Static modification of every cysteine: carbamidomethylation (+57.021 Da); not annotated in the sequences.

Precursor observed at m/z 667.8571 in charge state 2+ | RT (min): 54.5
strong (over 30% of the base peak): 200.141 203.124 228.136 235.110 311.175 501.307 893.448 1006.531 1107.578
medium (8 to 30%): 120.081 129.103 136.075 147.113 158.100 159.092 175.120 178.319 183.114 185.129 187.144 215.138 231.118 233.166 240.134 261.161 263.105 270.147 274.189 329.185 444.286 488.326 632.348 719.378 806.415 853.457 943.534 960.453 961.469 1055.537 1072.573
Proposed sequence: NLTISSSMGPSIK
Confidence: 99%
Mods: none | Monoisotopic mass: 1333.6912 Da | Explained intensity: 58% | Bonds covered: 9 of 12 | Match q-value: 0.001 | Observed mass: 1333.700 Da | Order not shown by the fragments: N1-L2, P10-I12
Peak identities: 147.113 (y1); 444.286 (y4); 501.307 (y5); 632.348 (y6); 719.378 (y7); 806.415 (y8); 893.448 (y9); 1006.531 (y10); 1107.578 (y11); 228.136 (b2); 329.185 (b3); 129.103 (y1-18); 311.175 (b3-18); 200.141 (a2)

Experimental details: The proteins were cleaved with trypsin. Spectra were acquired by HCD fragmentation; the instrument was Orbitrap Fusion Lumos.